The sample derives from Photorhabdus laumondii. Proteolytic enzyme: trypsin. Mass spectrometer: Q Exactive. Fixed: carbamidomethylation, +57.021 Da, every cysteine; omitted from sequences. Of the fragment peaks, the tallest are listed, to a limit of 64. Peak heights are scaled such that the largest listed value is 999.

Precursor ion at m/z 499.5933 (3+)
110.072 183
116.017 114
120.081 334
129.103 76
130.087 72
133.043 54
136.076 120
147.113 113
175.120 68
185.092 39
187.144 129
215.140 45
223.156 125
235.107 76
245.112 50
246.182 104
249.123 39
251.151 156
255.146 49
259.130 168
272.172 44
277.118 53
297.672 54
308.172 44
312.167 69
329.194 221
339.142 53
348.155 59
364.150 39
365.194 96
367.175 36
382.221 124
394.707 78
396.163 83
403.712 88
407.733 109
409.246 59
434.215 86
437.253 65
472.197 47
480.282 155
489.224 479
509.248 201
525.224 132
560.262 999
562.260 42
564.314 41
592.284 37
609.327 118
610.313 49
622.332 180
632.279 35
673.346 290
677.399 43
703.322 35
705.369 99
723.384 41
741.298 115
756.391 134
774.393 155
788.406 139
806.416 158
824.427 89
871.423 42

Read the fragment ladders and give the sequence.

Precursor at m/z 499.5933 and 3+, hence neutral mass 1495.758 Da.

y ions: C-terminus first, starting mass water plus a proton (19.018):
y1 175.120: +156.102 = R
y2 272.172: +97.052 = P
y3 329.194: +57.022 = G
y4 489.224: +160.030 = C(+57.02)
y5 560.262: +71.038 = A
y6 673.346: +113.084 = L/I
y7 774.393: +101.047 = T
Going from the last y ion to the whole peptide (MH+): 722.37 = a stretch that the mass alone does not identify

b series (read from the N-terminus; start 1.007, a proton):
b ion 339.142: +338.135 = a stretch that the mass alone does not identify
b ion 396.163: +57.021 = G
b ion 509.248: +113.085 = L/I
b ion 622.332: +113.084 = L/I
b ion 723.384: +101.052 = T
b ion 824.427: +101.043 = T

These singly charged ions give only part of the sequence: <338.135>GLLTTLACGPR. Leu and Ile weigh the same, so both are written L.

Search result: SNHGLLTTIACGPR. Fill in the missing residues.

- SNH: calculated 338.134, observed 338.135
Peptide mass: 1495.757 Da (calculated).

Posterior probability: 99%
Labelled peaks:
y1	175.120
y2	272.172
y3	329.194
y4	489.224
y5	560.262
y6	673.346
y7	774.393
y13^2	705.369
b3	339.142
b4	396.163
b5	509.248
b6	622.332
b7	723.384
b8	824.427
y2-NH3	255.146
y3-NH3	312.167
y4-NH3	472.197
b8-H2O	806.416
b8-H2O^2	403.712
internal-LT-CO	187.144
internal-LT	215.140
Imm-H	110.072
Imm-C(cam)	133.043
Likely also present: HIGGCTDFEAYVK/3 at m/z 499.57, with y1 147.113, y2 246.182, b2 251.151, b3 308.172, b4 365.194, y3 409.246, y4 480.282, b5 525.224, y5 609.327, b7 741.298, y6 756.391, y7 871.423